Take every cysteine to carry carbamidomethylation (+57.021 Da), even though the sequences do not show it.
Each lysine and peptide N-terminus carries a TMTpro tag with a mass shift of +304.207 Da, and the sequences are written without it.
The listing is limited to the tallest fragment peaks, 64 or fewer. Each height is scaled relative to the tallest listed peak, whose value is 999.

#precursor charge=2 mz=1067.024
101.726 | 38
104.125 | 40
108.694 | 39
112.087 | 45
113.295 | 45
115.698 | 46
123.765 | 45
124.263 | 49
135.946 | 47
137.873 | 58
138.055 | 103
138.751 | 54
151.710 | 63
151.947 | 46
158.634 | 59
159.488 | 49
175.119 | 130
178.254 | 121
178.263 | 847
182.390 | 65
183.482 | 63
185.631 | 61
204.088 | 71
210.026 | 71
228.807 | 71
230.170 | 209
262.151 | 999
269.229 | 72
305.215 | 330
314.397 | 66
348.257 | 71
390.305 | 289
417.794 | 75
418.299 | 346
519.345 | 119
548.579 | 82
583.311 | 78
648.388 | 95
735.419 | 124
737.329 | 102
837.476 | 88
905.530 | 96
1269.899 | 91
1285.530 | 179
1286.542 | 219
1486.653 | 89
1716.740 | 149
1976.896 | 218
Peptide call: ITESIGCVMTGMTADSR - high
Modifications: only the fixed ones; Theoretical neutral mass: 2132.0237 Da; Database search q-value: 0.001; From protein: Proteasome subunit alpha type-6 (Psma6, Q9QUM9)
Identified fragments: y2+ (262.151), b1+ (418.299), intact tag (305.215), a1+ (390.305), y12+ isotope (1286.542), y12+ (1285.530), y1+ (175.119), b4+ (735.419), b2+ (519.345), y7+ (737.329), b6+ (905.530), b3+ (648.388), immonium R-NH3 (112.087)

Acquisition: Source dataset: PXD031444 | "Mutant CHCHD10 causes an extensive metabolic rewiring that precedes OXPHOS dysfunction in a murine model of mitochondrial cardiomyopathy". Taxonomy: Mus musculus. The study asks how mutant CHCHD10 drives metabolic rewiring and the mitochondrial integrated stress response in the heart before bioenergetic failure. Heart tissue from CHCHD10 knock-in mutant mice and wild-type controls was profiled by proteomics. The sample: material: heart. The peptides come from proteins digested with trypsin. Instrument: Orbitrap Fusion Lumos (fragmentation by HCD).